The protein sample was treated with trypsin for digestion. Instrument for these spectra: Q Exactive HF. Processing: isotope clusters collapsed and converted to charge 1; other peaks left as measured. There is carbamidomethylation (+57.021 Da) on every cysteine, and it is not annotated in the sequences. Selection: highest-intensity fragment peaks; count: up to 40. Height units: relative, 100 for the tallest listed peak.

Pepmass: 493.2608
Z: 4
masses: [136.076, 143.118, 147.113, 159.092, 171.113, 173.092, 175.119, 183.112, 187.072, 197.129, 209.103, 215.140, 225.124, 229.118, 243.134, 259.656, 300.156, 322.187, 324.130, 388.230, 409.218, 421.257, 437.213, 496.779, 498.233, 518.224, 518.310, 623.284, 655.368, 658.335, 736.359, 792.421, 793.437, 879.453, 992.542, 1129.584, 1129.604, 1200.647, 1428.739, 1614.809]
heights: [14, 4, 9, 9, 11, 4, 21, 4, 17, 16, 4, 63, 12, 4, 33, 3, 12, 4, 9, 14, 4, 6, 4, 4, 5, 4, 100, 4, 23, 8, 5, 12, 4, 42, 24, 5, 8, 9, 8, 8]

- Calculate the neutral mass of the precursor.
  Using (m/z − 1.00728) × 4, the mass is 1969.014 Da.

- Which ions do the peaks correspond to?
  175.119 [y1], 421.257 [y3], 518.310 [y4], 259.656 [y4^2+], 792.421 [y6], 879.453 [y7], 992.542 [y8], 496.779 [y8^2+], 1129.604 [y9], 1200.647 [y10], 1428.739 [y12], 1614.809 [y14], 243.134 [b2], 655.368 [b6], 658.335 [b12^2+], 225.124 [b2-H2O], 215.140 [a2], 143.118 [internal-LG-CO], 171.113 [internal-LG], 187.072 [internal-GE], 209.103 [internal-AH], 229.118 [internal-ID], 300.156 [internal-ELG], 322.187 [internal-AHL], 324.130 [internal-DAH], 409.218 [internal-AHLS], 437.213 [internal-IDAH]

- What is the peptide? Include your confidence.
  IELGEIDAHLSHHPFVR
How sure: 99%

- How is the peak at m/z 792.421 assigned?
  The m/z 792.421 peak is y6, meaning the last 6 residues (HHPFVR), charge 1+.